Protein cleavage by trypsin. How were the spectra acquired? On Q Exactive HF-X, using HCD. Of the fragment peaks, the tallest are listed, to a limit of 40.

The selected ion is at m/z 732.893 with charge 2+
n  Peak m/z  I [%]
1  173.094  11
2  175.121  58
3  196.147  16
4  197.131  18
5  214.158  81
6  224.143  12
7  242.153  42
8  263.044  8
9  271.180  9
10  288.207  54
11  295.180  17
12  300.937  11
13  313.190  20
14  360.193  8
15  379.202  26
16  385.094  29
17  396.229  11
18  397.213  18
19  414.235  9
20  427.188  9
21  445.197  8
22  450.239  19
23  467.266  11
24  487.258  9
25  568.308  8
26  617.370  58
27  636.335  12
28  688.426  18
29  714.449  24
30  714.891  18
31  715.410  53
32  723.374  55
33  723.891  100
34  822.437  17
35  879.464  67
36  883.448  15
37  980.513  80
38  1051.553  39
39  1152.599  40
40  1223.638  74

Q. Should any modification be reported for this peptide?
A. No, none to report.

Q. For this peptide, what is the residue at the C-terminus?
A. That is arginine (R).

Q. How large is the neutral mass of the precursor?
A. 1463.771 Da; that is (m/z − 1.00728) times 2.

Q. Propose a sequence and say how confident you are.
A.
1. QIATATGVSSSTVSR (almost certain, 99%)

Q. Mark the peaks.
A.
- y1 +R, 175.12
- y6, 636.34
- y7 +S, 723.37
- y8 +V, 822.44
- y9 +G, 879.46
- y10 +T, 980.51
- y11 +A, 1051.55
- y12 +T, 1152.60
- y13 +A, 1223.64
- b2 +QI, 242.15
- b3 +A, 313.19
- b4 +T, 414.24
- b2-18, 224.14
- b3-18, 295.18
- b4-18, 396.23
- b4-17, 397.21
- b5-18, 467.27
- a2, 214.16
- prec-18^2, 723.89
- int. AT, 173.09

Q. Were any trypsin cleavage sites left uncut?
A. Zero missed sites.

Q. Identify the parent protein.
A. LacI family DNA-binding transcriptional regulator (KIJ07_03290, A0ABS7V310, Leuconostoc gelidum), residues 6 to 20 (not unique: other genes encoding it, 2).

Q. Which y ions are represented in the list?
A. y1, y6, y7, y8, y9, y10, y11, y12 and y13.